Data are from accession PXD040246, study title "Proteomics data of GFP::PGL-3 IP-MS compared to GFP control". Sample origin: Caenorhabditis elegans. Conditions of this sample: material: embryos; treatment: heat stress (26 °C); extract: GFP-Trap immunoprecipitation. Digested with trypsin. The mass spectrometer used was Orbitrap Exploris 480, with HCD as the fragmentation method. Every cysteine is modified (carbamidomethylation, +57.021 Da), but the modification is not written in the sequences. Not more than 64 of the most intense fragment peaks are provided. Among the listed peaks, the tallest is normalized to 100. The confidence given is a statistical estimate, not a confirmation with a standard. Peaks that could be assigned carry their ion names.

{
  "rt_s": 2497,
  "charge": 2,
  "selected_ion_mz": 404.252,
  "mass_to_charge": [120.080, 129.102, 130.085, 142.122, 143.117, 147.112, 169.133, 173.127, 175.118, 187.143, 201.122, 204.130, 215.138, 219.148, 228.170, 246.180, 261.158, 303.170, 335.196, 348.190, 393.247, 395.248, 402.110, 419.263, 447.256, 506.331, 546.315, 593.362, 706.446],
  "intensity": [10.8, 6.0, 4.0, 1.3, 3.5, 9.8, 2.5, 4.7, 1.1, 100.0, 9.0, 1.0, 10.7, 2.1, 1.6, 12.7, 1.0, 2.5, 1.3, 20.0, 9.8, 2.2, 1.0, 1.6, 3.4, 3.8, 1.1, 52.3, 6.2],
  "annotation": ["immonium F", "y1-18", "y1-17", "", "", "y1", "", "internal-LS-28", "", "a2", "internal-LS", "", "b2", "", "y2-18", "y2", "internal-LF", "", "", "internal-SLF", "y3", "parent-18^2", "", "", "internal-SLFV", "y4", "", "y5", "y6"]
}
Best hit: TLSLFVK (confidence 99%)
Modified residues: none | Explained intensity: 93% | From protein: GATOR complex protein NPRL3 (nprl-3, Q20069) | Taxon: Caenorhabditis elegans | Measured neutral mass: 806.489 Da | Order taken from the database: none